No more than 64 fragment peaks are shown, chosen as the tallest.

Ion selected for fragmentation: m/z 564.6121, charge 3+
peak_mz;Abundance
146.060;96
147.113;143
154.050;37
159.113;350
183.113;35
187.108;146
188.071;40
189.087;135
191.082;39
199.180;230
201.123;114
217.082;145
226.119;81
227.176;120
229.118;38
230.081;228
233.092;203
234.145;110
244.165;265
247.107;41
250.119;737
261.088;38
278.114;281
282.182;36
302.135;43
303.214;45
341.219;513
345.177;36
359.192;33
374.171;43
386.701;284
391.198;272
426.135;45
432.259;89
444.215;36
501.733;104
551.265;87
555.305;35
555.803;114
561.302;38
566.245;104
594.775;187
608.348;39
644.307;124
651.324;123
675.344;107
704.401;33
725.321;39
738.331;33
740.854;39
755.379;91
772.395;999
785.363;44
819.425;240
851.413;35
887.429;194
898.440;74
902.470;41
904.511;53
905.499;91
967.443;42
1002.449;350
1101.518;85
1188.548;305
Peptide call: NYLISVDDPNEERK
Chance of being right: 99%
Could also be: none in contention
Mods: none | Chemical formula: C72H114N20O27 | Calculated mass: 1690.8162 Da | Precursor error: -1.0 ppm | Explained intensity: 62% | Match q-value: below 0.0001 | Source protein: Phospholipase D family protein (Bd1516, Q6MMV7) | Position in protein: 186-199 | Species: Bdellovibrio bacteriovorus | Order not fixed by the main ion series: N1-Y2
Peak annotations:
147.11	y1
159.11	int SV-CO
183.11	int IS-H2O
187.11	int SV
199.18	int LI-CO
201.12	int IS
227.18	int LI
250.12	a2
261.09	b2-NH3
278.11	b2
302.14	int SVD
303.21	y2
374.17	b3-NH3
386.70	y6++
391.20	b3
432.26	y3
444.22	y7++
501.73	y8++
551.27	y9++
561.30	y4
594.78	y10++
651.32	y11++
675.34	y5
772.40	y6
887.43	y7
1002.45	y8
1101.52	y9
1188.55	y10

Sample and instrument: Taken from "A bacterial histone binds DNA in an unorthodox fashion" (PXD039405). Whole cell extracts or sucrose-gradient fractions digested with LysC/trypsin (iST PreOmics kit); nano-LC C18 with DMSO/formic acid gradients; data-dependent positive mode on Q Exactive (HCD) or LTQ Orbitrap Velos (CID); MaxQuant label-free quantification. Sample details: organism: Bdellovibrio bacteriovorus; material: cells; extract: whole cell extract; method: Q Exactive, HCD, 120 min gradient. Cleaved with trypsin. How were the ions fragmented? By HCD.